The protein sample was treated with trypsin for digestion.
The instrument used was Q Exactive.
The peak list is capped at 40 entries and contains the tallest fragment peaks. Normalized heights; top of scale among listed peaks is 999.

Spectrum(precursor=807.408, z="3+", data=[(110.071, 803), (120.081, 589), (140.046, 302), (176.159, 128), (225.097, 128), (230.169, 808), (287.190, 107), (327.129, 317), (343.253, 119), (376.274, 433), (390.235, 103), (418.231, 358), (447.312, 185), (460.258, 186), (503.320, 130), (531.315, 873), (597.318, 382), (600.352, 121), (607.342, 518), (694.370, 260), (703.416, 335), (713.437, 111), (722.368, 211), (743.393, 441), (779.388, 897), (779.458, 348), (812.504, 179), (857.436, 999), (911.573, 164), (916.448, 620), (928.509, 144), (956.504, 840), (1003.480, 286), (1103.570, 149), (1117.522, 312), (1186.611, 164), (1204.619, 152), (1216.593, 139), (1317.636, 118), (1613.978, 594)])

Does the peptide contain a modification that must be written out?
Yes. The peptide carries the following: a TMT 6/10/11-plex tag on the N-terminus, carbamidomethylation on C16 and a TMT 6/10/11-plex tag on K18.

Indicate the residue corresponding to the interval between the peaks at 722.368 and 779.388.
It works out to 57.020, which fits glycine (G) (residue mass 57.021).

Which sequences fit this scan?
[TMT6plex]-GMLPDNVFTVNSHGDC[Carbamidomethyl]AK[TMT6plex]
Est. probability: 0.99
Could also be: -

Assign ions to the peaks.
376.274 = y1; 447.312 = y2; 607.342 = y3; 722.368 = y4; 779.388 = y5; 916.448 = y6; 1003.480 = y7; 1117.522 = y8; 1216.593 = y9; 1317.636 = y10; 287.190 = b1; 418.231 = b2; 531.315 = b3; 743.393 = b5; 857.436 = b6; 956.504 = b7; 1103.570 = b8; 1204.619 = b9; 1186.611 = b9-H2O; 390.235 = a2; 503.320 = a3; 928.509 = a7; 225.097 = int. SH; 327.129 = int. PDN; 110.071 = Imm-H; 120.081 = Imm-F; 230.169 = cleaved tag